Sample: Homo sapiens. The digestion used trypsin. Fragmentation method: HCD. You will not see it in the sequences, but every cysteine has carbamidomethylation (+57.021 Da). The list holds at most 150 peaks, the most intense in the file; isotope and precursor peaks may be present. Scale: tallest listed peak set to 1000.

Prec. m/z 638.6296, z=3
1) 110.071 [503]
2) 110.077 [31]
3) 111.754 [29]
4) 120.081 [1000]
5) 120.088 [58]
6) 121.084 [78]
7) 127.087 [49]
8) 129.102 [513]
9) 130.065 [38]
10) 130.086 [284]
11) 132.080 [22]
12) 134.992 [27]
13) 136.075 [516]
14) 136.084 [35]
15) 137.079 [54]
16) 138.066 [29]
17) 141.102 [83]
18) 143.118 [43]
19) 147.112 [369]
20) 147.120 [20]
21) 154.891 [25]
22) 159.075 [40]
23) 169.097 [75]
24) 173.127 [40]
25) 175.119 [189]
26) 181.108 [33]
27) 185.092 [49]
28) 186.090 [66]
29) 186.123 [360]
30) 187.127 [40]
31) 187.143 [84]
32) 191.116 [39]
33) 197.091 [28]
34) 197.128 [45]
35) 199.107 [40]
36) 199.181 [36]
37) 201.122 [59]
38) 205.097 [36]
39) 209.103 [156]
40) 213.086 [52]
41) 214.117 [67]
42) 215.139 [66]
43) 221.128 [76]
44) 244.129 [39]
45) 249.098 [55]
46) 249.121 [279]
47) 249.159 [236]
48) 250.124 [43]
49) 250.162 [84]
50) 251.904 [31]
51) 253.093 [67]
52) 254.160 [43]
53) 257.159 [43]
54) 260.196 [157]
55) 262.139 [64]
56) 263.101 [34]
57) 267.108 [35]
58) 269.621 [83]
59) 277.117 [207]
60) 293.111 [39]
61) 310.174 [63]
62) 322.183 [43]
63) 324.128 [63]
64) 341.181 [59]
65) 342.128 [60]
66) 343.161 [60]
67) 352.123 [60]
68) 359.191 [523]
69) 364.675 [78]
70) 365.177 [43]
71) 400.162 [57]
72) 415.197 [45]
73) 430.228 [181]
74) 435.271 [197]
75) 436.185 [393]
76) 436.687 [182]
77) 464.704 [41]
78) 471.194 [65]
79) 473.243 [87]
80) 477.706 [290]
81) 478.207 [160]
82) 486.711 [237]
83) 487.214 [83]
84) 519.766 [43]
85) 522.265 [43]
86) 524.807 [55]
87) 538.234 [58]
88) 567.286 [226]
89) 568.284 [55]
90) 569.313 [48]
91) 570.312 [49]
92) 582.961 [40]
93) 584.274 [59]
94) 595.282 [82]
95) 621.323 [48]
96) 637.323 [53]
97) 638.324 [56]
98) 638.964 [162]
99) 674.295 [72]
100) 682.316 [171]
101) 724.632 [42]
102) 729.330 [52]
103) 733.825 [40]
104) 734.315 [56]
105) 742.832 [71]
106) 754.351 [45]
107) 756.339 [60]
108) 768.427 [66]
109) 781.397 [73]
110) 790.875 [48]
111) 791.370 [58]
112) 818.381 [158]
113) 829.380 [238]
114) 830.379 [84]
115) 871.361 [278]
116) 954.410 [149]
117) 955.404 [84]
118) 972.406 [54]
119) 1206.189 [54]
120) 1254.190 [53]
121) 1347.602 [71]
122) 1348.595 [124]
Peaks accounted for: 147.11 -> y1 +K | 262.14 -> y2 +D | 359.19 -> y3 +P | 430.23 -> y4 +A | 567.29 -> y5 +H | 682.32 -> y6 +D | 829.38 -> y7 +F | 415.20 -> y7^2 | 522.27 -> y9^2 +TL | 267.11 -> b2 +HE | 538.23 -> b4 +RD | 269.62 -> b4^2 | 756.34 -> b6 +AF | 871.36 -> b7 +D | 436.19 -> b7^2 | 972.41 -> b8 +T | 486.71 -> b8^2 | 1347.60 -> b11 +LFD | 674.30 -> b11^2 | 742.83 -> b12^2 +H | 129.10 -> y1-H2O | 130.09 -> y1-NH3 | 244.13 -> y2-H2O | 341.18 -> y3-H2O | 249.10 -> b2-H2O | 954.41 -> b8-H2O | 477.71 -> b8-H2O^2 | 733.83 -> b12-H2O^2 | 734.32 -> b12-NH3^2 | 141.10 -> internal-AP-CO | 169.10 -> internal-AP | 181.11 -> internal-HA-CO | 185.09 -> internal-PD-CO | 187.14 -> internal-TL-CO | 197.13 -> internal-TL-H2O | 209.10 -> internal-HA | 213.09 -> internal-PD | 215.14 -> internal-TL | 253.09 -> internal-DH | 263.10 -> internal-FD | 324.13 -> internal-DHA | 400.16 -> internal-FDH | 471.19 -> internal-FDHA | 110.07 -> immonium H | 120.08 -> immonium F | 121.08 -> immonium F+i | 436.69 -> b7^2+i | 478.21 -> b8-H2O^2+i | 487.21 -> b8^2+i | 568.28 -> y5+i | 830.38 -> y7+i
Sequence: HERDAFDTLFDHAPDK (high)
PTMs: none; Formula: C84H120N24O28; Theoretical neutral mass: 1912.8704 Da; Share of listed intensity explained: 59%; Organism: Homo sapiens